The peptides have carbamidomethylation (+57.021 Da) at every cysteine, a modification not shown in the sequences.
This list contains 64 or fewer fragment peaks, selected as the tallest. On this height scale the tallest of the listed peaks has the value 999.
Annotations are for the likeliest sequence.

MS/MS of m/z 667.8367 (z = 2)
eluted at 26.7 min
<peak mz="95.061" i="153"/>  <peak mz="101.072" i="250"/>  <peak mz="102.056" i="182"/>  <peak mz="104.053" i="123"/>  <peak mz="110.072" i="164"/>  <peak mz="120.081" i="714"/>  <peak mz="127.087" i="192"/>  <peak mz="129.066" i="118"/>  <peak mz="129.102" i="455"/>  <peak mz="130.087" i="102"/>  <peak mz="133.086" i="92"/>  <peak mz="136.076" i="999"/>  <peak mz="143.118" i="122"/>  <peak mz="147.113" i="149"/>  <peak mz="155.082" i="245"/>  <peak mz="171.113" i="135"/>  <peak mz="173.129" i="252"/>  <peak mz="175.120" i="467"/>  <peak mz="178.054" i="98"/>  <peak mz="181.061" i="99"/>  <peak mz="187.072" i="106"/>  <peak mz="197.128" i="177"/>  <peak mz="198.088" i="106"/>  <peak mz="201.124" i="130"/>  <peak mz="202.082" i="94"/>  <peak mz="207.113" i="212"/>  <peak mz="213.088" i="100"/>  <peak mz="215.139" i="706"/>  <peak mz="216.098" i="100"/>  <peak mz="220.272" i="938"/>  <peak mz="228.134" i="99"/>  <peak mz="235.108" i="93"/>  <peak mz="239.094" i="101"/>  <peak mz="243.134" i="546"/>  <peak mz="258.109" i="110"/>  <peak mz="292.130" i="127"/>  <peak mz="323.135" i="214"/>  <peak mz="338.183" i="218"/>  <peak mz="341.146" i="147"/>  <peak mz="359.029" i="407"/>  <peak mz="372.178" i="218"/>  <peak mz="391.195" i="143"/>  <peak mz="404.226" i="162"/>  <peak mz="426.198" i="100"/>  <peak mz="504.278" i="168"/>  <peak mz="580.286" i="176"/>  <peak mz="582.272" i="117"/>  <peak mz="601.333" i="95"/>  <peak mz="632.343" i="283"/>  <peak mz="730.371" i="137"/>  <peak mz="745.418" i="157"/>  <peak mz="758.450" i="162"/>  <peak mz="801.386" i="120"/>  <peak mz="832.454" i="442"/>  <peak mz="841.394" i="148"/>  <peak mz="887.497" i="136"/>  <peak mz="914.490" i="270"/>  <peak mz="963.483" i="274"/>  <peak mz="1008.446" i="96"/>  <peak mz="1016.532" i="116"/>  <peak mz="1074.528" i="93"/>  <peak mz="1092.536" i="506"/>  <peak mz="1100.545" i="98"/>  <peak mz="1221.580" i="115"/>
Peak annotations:
* 101.07 = imm. Q
* 102.06 = imm. E
* 104.05 = imm. M
* 175.12 = y1
* 215.14 = a2
* 243.13 = b2
* 372.18 = b3
* 391.20 = y3
* 504.28 = y4
* 632.34 = y5
* 745.42 = y6
* 832.45 = y7
* 963.48 = y8
* 1074.53 = y9-H2O
* 1092.54 = y9
* 1221.58 = y10
Putative peptide: IEEMSIQLSER
Reliability: firm
Alternative assignments: none found
Mods: none | Share of listed intensity explained: 33% | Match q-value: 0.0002 | Neutral mass: 1333.659 Da | Order not shown by the fragments: S9-E10

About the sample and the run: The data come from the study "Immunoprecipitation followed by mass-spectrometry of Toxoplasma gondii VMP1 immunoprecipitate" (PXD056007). The origin of the sample is Toxoplasma gondii RH. The sample: strain: RH TIR1; material: tachyzoites grown in human foreskin fibroblasts; genotype: parental (RHTIR1); treatment: no auxin (IAA); time: 48 h post-infection; extract: anti-HA immunoprecipitate. Enzyme used for proteolysis: trypsin. Measured on Q Exactive HF (HCD).